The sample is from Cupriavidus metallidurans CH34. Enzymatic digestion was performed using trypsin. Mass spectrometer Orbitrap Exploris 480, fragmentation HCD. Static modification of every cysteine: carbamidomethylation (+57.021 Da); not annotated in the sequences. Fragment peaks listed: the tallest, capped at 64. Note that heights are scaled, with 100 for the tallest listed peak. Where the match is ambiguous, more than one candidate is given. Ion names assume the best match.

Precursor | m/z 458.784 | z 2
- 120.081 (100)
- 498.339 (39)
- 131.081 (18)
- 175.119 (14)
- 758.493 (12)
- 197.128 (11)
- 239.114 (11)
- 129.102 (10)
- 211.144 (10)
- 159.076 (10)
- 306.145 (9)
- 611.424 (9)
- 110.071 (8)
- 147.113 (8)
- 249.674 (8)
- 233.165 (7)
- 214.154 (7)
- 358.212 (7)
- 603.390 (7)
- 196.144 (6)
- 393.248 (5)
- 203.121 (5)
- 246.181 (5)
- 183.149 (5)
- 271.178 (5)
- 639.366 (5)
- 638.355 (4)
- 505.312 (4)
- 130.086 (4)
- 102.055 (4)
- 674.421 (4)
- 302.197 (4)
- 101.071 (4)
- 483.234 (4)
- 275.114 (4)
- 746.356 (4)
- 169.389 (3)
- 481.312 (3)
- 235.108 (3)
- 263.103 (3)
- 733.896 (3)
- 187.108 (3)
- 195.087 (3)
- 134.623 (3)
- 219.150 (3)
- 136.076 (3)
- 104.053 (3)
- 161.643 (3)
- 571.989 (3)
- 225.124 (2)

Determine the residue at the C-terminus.
Arginine (R).

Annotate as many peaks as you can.
immonium F (120.081) | y4 (498.339) | a2 (131.081) | y1 (175.119) | y6 (758.493) | internal LP (211.144) | b2 (159.076) | b3 (306.145) | y5 (611.424) | y4^2+ (249.674) | internal FLP (358.212) | internal LP-CO (183.149) | y2-NH3 (271.178) | y4-NH3 (481.312)

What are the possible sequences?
{"SAFLPIIR": "95%"}

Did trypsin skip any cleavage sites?
Zero missed sites.

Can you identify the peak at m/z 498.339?
The m/z 498.339 peak is y4, meaning the last 4 residues (PIIR), charge 1+.

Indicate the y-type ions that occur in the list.
y1, y4, y5 and y6.